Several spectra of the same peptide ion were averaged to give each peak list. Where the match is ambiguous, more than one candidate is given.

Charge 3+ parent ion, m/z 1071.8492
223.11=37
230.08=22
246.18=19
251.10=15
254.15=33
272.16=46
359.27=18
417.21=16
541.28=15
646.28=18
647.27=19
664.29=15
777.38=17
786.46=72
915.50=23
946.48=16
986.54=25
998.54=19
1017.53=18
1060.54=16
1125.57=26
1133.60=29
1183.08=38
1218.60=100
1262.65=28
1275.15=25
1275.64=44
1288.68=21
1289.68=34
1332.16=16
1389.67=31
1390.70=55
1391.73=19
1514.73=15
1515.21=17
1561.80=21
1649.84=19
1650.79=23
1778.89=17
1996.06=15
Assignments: 246.18: y2 +VK; 359.27: y3 +I; 786.46: y7; 915.50: y8 +E; 986.54: y9 +A; 1133.60: y10 +F; 1262.65: y11 +E; 1649.84: y14 +C(cam)VK; 1778.89: y15 +E; 946.48: y16++ +L; 1017.53: y18++ +AA; 1125.57: y20++ +TD; 1183.08: y21++ +D; 1218.60: y22++ +A; 1275.15: y23++ +I; 1515.21: y27++; 272.16: b3 +ALS; 254.15: b3-H2O; 417.21: b4-H2O; 647.27: b6-H2O; 223.11: internal-SY-CO; 251.10: internal-SY; 541.28: internal-PAC(cam)VI; 1275.64: y23++ isotope
Sequence: ALSYN(deam)N(deam)IADTDAALEC(cam)VKEFAEPAC(cam)VIVK
Conf.: 0.99
Alternatives: -
Modified residues: deamidation on N5, deamidation on N6, carbamidomethylation on C16 and carbamidomethylation on C25
Calculated monoisotopic mass: 3212.5257 Da
Explained intensity: 67%
Cleavages seen: 17 of 28
From protein: Bifunctional purine biosynthesis protein PurH (purH, P15639)
Position in protein: 259-287
Protein's organism: Escherichia coli
Residues whose order the peaks leave open: A1-L2, Y4-N6, T10-D11, C16-K18, P23-V26, V28-K29

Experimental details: Sample source (organism): Escherichia coli. Fragmentation was done with HCD.